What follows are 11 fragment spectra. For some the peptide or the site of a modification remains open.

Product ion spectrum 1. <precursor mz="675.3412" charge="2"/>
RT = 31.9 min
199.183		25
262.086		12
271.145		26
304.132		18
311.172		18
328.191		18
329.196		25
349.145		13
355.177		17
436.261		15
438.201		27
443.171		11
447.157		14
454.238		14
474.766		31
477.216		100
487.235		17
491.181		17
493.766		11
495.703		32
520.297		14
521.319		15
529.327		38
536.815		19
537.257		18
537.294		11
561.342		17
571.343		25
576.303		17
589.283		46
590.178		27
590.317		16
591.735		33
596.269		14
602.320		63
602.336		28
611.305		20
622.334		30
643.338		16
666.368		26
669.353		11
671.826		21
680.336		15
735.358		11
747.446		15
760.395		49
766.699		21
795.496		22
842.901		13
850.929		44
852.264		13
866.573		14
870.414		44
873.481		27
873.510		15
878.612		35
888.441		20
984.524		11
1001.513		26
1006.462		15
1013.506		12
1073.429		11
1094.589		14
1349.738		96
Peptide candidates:
* [Carbamidomethyl]-SGFQISAPEATGK - about even
Annotation:
ion	m/z
b(3)	349.145
b(4)	477.216
y(6)	602.320
y(8)	760.395
y(9)	873.481
y(10)-NH3	984.524
y(10)	1001.513

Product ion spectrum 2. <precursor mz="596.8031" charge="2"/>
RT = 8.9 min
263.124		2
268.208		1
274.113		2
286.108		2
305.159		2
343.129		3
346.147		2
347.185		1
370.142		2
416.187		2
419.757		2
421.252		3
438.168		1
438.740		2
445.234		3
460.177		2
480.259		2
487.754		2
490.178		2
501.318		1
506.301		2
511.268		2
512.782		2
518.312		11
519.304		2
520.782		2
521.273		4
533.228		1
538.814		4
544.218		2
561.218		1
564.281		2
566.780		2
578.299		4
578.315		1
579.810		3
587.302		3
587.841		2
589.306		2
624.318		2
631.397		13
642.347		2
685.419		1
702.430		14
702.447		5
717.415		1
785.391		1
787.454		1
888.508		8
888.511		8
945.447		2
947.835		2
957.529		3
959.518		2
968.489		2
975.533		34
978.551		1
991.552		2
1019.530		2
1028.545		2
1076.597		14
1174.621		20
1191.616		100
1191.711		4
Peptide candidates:
* DTSGEALGRGTK via the M+1 peak - more likely than not
Annotation:
ion	m/z
b(3)-H2O	286.108
b(4)-H2O	343.129
b(5)	490.178
y(5)	518.312
a(6)	533.228
b(6)	561.218
p-H2O++	587.302
y(6)	631.397
y(7)-NH3	685.419
y(7)	702.430
y(9)	888.508
y(10)-H2O	957.529
y(10)	975.533
y(11)	1076.597

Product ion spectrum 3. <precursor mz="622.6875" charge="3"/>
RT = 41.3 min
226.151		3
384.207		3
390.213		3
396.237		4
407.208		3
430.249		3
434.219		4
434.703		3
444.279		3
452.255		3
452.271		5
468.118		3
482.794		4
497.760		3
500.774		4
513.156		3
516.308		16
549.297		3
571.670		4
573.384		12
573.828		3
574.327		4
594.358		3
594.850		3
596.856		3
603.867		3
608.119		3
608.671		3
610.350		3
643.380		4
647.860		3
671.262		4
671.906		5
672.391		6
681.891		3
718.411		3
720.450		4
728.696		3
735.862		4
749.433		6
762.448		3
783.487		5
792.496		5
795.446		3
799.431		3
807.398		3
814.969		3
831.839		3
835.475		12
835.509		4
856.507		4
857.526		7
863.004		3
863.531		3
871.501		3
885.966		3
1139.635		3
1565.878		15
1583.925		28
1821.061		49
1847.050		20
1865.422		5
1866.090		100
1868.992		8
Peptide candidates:
* [Carbamidomethyl]-PKQIHEIKDFLLTAR - less likely
Annotation:
ion	m/z
b(7)++	452.255
b(8)++	516.308
y(5)	573.384
b(9)++	573.828
b(9)++ iso1	574.327
y(10)-H2O++	594.358
y(10)-NH3++	594.850
b(5)-H2O	643.380
y(6)	720.450
y(7)	835.475
y(14)++	856.507
y(13)-H2O	1565.878
y(13)	1583.925
p	1866.090

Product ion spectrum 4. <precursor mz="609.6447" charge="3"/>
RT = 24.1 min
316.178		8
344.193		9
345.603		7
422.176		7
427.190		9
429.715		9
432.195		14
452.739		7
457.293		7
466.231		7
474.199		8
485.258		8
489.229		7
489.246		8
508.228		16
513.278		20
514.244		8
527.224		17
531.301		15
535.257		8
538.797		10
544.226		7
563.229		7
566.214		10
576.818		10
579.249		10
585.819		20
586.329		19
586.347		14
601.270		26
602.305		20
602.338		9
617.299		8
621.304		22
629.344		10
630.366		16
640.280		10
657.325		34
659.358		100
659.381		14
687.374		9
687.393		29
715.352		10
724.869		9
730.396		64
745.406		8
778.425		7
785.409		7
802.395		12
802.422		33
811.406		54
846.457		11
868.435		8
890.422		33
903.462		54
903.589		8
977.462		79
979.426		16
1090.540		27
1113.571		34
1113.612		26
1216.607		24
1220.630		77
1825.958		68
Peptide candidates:
* KGENDLPGLTDTEK[Carbamidomethyl]PR - more likely than not
Annotation:
ion	m/z
y(5)++	344.193
y(3)	457.293
b(5)	544.226
y(10)++	585.819
y(4)	586.329
b(12)++	621.304
b(6)	657.325
y(5)	687.374
y(6)	802.395
b(8)	811.406
y(7)	903.462

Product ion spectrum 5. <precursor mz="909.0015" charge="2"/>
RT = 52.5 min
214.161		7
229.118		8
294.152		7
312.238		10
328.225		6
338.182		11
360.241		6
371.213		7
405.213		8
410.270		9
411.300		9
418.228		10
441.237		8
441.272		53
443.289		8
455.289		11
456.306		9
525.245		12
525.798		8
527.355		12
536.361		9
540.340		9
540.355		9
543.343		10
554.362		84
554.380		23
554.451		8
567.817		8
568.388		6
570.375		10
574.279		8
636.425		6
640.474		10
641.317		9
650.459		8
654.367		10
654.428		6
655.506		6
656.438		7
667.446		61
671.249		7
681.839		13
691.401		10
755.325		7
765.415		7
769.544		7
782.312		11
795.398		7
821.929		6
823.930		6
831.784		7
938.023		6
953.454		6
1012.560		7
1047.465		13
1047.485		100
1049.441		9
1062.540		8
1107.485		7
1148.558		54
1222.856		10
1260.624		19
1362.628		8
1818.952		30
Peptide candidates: unidentified

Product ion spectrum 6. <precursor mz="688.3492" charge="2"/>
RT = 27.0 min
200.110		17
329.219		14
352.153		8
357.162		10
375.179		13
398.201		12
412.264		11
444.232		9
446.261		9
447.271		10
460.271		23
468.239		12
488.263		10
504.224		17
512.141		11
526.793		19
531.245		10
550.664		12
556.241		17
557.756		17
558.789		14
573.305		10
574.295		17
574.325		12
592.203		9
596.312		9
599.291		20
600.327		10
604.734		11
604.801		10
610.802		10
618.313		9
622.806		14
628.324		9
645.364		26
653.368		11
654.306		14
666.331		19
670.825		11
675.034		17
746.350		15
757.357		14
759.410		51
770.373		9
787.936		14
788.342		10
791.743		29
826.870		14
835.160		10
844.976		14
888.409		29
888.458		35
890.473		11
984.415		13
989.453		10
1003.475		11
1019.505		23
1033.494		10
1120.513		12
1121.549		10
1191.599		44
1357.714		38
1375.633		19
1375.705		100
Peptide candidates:
* IAATMENAQKGEI - almost certain
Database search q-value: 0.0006
Annotation:
ion	m/z
y(4)	446.261
b(5)	488.263
y(5)	574.325
b(6)-H2O	599.291
b(12)++	622.806
y(6)-NH3	628.324
y(6)	645.364
y(7)	759.410
y(8)	888.458
y(9)	1019.505
y(10)	1120.513
y(11)	1191.599
p	1375.705

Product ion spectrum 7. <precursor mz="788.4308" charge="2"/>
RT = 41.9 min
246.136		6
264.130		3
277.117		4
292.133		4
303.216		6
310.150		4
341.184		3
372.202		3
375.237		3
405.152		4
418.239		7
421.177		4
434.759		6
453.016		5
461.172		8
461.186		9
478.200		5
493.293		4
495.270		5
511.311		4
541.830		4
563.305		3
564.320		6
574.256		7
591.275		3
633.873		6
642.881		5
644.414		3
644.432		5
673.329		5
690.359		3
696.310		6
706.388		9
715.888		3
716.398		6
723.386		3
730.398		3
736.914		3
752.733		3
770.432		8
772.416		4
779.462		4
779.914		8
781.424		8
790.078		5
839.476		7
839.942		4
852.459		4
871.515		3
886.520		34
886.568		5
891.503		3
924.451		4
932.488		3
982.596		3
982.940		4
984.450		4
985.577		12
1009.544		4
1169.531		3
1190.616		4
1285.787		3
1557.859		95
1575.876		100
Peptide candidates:
* QYEGLVNQIIDRK - almost certain
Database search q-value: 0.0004
Annotation:
ion	m/z
a(2)	264.130
b(2)	292.133
y(2)	303.216
y(3)	418.239
b(3)	421.177
y(7)-H2O++	434.759
b(4)-NH3	461.172
b(4)	478.200
y(8)++	493.293
b(5)-NH3	574.256
b(5)	591.275
y(11)-H2O++	633.873
y(11)++	642.881
y(5)	644.414
b(6)-NH3	673.329
b(6)	690.359
b(12)-H2O++	706.388
y(12)-NH3++	715.888
p-NH3++	779.914
y(7)	886.520
y(8)	985.577

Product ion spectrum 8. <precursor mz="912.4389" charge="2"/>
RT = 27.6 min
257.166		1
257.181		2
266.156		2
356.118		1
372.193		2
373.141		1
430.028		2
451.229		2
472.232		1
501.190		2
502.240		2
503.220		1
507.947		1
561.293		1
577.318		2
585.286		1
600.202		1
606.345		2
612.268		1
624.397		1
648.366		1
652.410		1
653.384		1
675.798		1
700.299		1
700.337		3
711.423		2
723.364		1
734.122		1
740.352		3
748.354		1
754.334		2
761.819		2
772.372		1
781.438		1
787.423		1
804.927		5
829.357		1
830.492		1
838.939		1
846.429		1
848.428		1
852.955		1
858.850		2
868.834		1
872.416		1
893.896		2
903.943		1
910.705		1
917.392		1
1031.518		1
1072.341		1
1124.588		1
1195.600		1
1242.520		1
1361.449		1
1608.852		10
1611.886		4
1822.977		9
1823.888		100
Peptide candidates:
* [Carbamidomethyl]-AKDEQAAEEFAVETTK - less likely
Annotation:
ion	m/z
b(2)	257.166
b(3)	372.193
b(5)-NH3	612.268
y(6)	648.366
b(6)	700.337
y(15)++	848.428
p-NH3++	903.943
y(11)	1195.600
p	1823.888

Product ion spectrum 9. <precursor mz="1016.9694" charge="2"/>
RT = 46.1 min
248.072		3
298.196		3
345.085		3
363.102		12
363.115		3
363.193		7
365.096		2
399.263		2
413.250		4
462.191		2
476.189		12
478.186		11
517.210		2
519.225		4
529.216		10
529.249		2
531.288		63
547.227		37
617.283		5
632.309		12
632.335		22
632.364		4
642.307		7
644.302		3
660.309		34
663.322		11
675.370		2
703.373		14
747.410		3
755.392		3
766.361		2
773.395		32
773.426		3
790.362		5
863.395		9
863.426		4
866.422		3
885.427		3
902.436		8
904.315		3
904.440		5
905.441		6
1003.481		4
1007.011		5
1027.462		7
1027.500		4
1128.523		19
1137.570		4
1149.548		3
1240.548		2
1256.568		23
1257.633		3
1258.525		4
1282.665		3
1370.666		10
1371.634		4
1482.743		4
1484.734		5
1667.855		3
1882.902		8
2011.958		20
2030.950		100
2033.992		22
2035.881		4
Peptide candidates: none found

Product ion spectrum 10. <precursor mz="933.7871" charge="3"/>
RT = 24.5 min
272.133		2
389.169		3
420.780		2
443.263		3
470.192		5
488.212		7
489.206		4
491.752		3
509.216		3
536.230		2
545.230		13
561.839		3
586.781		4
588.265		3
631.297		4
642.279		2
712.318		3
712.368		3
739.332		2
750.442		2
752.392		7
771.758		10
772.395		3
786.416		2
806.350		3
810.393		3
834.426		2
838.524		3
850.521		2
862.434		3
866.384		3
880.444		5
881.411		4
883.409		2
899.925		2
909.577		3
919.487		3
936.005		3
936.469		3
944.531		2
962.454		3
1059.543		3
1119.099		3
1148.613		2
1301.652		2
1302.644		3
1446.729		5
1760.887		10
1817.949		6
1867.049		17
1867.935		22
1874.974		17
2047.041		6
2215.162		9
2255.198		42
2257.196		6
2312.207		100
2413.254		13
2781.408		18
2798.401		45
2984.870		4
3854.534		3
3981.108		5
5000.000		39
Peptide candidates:
* AAEDTPPATASSDSSSTTAAAAPAK[Carbamidomethyl]VPAAK - less likely
* AAEDTPPATASSDSSSTTAAAAPAKVPAAK[Carbamidomethyl] - less likely
Same sequence; the site is what is uncertain.
Annotation, assuming the first:
ion	m/z
b(5)-H2O	470.192
b(5)	488.212
y(12)++	561.839
y(8)	838.524
y(9)	909.577
y(23)++	1059.543
y(20)	1874.974
y(22)	2047.041
y(24)	2215.162
y(25)	2312.207
y(26)	2413.254

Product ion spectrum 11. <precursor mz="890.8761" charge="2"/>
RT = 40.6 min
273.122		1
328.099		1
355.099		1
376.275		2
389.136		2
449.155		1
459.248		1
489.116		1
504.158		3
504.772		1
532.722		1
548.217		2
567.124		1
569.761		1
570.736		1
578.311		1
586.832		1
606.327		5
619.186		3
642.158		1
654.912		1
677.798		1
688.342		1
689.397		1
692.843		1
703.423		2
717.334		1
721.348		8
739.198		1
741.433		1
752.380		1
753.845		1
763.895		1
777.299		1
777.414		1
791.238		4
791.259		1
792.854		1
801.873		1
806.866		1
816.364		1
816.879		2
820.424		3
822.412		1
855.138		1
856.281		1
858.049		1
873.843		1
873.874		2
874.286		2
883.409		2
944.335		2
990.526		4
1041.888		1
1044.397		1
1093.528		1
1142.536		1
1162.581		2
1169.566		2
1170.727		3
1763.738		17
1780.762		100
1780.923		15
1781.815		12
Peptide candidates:
* C[Carbamidomethyl]NNDN[Deamidated]GDVAVDFFHR - highly likely
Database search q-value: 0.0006
Annotation:
ion	m/z
y(3)	459.248
b(4)	504.158
y(4)	606.327
b(5)	619.186
y(5)	721.348
y(13)++	753.845
b(7)	791.238
y(14)-H2O++	801.873
y(6)	820.424
y(8)	990.526
y(10)	1162.581
p	1780.762

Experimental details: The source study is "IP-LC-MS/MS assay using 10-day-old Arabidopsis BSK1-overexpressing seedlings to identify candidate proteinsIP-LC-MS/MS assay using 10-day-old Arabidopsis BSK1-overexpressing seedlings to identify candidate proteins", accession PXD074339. The material is from Arabidopsis thaliana. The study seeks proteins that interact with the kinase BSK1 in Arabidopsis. Experimental condition: material: seedlings; time: 10 days; extract: anti-GFP immunoprecipitation. Protease for the digest: trypsin. Instrument: timsTOF Pro (fragmentation by CID).